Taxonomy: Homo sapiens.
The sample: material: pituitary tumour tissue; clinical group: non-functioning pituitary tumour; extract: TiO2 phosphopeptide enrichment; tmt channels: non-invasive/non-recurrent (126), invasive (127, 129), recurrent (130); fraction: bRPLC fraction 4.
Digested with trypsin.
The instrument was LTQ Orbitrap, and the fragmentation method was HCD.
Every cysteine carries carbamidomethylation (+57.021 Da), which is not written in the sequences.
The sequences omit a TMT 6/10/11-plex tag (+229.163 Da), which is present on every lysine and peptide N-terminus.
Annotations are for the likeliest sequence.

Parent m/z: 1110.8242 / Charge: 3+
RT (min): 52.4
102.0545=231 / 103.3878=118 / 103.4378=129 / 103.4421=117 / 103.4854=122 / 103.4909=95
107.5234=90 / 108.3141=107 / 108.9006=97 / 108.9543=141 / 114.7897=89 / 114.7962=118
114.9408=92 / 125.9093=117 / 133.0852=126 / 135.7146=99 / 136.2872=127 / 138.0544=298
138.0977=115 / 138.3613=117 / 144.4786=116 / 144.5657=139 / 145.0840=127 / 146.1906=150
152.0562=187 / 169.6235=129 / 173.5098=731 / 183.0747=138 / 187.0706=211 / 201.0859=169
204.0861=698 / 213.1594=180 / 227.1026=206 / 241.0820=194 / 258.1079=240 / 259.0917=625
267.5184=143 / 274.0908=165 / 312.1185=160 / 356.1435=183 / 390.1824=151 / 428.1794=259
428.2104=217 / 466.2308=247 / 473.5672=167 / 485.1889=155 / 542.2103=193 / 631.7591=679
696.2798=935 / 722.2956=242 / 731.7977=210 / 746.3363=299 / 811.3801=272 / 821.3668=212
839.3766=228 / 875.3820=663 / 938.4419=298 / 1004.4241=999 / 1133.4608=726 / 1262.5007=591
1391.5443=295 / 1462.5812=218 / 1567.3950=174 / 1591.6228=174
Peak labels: 746.3363 b4+ | 875.3820 b5+ +E | 1004.4241 b6+ +E | 1133.4608 b7+ +E | 1262.5007 b8+ +E | 1391.5443 b9+ +E | 1462.5812 b10+ +A | 1591.6228 b11+ +E | 258.1079 int(EAG) | 356.1435 int(PEE) | 102.0545 imm E
Candidate: EEEEEEEEEAEAGEEAVPEEEGPTVVLN
Confidence: high
Elemental formula: C135[13C]4H213N30[15N]O63
Calculated mass: 3329.4521 Da
Precursor error: -0.4 ppm
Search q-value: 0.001
Taxon: Homo sapiens
Precursor neutral mass: 3329.451 Da
Cleavage: one end was not made by the enzyme
Order taken from the database: E1-E4, A12-N28